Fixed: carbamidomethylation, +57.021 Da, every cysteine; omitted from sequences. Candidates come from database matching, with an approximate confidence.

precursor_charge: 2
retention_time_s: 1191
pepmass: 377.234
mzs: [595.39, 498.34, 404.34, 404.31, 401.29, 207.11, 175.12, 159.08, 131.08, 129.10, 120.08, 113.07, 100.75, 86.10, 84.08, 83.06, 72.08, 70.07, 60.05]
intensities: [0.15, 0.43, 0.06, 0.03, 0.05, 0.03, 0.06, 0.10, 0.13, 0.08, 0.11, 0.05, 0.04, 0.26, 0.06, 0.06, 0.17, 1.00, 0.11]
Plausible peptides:
  ASPPLLR - probable, 95%
Modified residues: none | Share of listed intensity explained: 76% | Bond coverage: 4 of 6 | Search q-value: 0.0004 | From protein: Synaptic vesicle membrane protein VAT-1 homolog (VAT1, Q99536) | Residues: 43-49 | Protein's organism: Homo sapiens
Assigned peaks: 60.05 imm. S | 70.07 imm. P | 86.10 imm. L/I | 131.08 a2 | 159.08 b2 | 175.12 y1 | 401.29 y3 | 498.34 y4 | 595.39 y5

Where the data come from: The sample derives from Homo sapiens. Recorded for this sample: material: neutrophil extracellular trap proteins (nuclease-released); treatment: PMA (phorbol 12-myristate 13-acetate); dose: 50 nM; time: 4 h stimulation; medium: RPMI 1640 with 2% human AB serum. The digesting enzyme was trypsin. The spectra were recorded on Q Exactive.